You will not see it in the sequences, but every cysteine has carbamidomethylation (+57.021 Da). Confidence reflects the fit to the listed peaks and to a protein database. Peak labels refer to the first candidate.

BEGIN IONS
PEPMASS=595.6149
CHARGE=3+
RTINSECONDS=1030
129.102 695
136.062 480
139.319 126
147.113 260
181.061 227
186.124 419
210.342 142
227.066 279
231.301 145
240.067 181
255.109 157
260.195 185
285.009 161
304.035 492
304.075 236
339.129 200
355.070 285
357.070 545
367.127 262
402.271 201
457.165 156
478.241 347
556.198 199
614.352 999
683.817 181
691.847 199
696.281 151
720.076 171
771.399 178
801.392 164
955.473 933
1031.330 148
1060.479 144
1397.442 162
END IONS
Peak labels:
147.113 → y1 +K
260.195 → y2 +L
402.271 → y4 +AA
614.352 → y6 +PD
955.473 → y9 +PED
478.241 → y9 2+
691.847 → y14 2+
129.102 → y1-H2O
227.066 → b2-H2O
556.198 → b6-H2O
Interpretation: EDGTNGAGKPEDPDAALK
Posterior probability: 90%
Explained intensity: 44%
Backbone bonds with an ion: 6 of 17
Order not fixed by the main ion series: E1-T4, N5-K9, P10-D12, P13-D14

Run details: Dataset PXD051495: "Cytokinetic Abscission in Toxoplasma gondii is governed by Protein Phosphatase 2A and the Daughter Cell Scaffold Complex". Origin (species): Toxoplasma gondii. Digest: trypsin. Instrument | Q Exactive HF.